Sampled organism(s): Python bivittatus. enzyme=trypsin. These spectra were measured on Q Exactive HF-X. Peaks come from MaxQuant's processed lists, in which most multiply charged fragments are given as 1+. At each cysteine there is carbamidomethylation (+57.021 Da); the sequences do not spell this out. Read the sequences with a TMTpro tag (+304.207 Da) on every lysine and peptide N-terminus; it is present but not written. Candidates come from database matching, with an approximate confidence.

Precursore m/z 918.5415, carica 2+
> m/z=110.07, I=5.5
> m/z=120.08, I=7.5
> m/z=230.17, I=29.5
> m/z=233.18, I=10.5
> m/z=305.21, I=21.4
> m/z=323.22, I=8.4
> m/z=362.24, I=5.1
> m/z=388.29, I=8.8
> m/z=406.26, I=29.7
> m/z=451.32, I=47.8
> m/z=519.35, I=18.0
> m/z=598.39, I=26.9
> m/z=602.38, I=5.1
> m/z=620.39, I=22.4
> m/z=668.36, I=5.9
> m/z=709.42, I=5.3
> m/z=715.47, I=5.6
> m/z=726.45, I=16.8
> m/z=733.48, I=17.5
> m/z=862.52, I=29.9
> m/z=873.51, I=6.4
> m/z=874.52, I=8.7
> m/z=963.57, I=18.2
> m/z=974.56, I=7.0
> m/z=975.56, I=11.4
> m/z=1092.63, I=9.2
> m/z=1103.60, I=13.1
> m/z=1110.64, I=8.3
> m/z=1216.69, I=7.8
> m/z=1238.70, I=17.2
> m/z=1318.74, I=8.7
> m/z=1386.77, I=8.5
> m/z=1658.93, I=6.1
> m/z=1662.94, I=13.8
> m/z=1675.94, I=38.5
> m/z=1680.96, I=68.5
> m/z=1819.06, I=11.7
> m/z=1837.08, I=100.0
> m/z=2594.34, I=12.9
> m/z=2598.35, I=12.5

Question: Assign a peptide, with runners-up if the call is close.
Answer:
1) TLTLETFQFK, high, 99%

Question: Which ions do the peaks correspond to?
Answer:
* 451.32 = y1
* 598.39 = y2
* 726.45 = y3
* 873.51 = y4
* 974.56 = y5
* 1103.60 = y6
* 1216.69 = y7
* 406.26 = b1
* 519.35 = b2
* 620.39 = b3
* 733.48 = b4
* 862.52 = b5
* 963.57 = b6
* 1110.64 = b7
* 1238.70 = b8
* 709.42 = y3-NH3
* 602.38 = b3-H2O
* 715.47 = b4-H2O
* 1092.63 = b7-H2O
* 120.08 = immonium F
* 305.21 = whole tag

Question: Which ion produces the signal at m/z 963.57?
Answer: The ion at m/z 963.57 is b6, corresponding to the first 6 residues (TLTLET), charge 1+.